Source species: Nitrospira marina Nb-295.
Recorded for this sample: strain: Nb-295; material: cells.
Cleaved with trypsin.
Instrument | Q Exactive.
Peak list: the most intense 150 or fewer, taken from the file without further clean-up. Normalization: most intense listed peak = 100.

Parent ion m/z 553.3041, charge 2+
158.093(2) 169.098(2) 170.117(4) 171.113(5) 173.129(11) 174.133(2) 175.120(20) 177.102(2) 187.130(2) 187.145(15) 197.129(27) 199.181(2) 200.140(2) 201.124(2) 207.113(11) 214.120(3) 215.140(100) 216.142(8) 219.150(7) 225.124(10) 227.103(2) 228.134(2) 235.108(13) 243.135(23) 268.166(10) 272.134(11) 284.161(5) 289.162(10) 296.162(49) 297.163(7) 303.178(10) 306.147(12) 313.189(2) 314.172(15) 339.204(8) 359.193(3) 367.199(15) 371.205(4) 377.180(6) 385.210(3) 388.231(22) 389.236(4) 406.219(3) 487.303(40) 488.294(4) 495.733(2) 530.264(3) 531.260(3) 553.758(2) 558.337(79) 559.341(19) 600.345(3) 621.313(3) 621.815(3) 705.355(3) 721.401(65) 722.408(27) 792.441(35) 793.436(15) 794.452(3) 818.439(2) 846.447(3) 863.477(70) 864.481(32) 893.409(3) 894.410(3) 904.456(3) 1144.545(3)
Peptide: EIAAYAVVNR
Confidence in the match: 0.99
Modified residues: none; Calculated monoisotopic mass: 1104.5928 Da; Error: +0.8 ppm; Share of listed intensity explained: 80%; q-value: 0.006
Ion assignments: {"175.120": "y_1", "289.162": "y_2", "388.231": "y_3", "487.303": "y_4", "558.337": "y_5", "721.401": "y_6", "792.441": "y_7", "863.477": "y_8", "243.135": "b_2", "314.172": "b_3", "385.210": "b_4", "158.093": "y_1-NH3", "272.134": "y_2-NH3", "371.205": "y_3-NH3", "846.447": "y_8-NH3", "225.124": "b_2-H2O", "296.162": "b_3-H2O", "367.199": "b_4-H2O", "530.264": "b_5-H2O", "215.140": "a_2", "171.113": "int(AV)", "207.113": "int(AY-CO)", "214.120": "int(VN)", "235.108": "int(AY)", "306.147": "int(AAY)", "313.189": "int(VVN)", "216.142": "a_2 13C", "297.163": "b_3-H2O 13C", "389.236": "y_3 13C", "559.341": "y_5 13C", "722.408": "y_6 13C", "864.481": "y_8 13C"}